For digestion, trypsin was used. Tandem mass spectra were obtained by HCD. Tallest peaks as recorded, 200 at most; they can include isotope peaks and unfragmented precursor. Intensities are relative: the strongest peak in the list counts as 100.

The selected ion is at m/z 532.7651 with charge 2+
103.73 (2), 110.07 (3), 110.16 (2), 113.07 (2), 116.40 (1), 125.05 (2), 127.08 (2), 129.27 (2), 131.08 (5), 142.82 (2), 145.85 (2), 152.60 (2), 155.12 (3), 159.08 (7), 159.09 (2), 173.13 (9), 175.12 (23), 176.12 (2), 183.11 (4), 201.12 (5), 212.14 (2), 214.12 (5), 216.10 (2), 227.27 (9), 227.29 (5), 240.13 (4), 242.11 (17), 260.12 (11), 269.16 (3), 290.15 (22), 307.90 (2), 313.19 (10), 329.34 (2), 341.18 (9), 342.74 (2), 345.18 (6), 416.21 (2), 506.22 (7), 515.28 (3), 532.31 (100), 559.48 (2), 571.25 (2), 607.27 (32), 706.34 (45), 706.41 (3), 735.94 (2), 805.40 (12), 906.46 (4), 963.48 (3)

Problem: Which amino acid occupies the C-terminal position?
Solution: That is arginine (R).

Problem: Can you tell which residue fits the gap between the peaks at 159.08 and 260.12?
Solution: The residue mass of threonine (T) is 101.05, which matches the gap of 101.04.

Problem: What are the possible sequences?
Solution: {"TGTVVTTDDR": "99%"}

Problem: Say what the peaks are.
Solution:
706.34 → y6
607.27 → y5
175.12 → y1
290.15 → y2
242.11 → b3-H2O
805.40 → y7
260.12 → b3
341.18 → b4-H2O
173.13 → internal TV-CO
159.08 → b2
506.22 → y4
201.12 → internal TV
131.08 → a2
906.46 → y8
183.11 → internal TV-H2O
963.48 → y9
176.12 → y1 iso1

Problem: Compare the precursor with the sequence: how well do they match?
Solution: The error is +1.0 ppm, given a calculated m/z of 532.7646.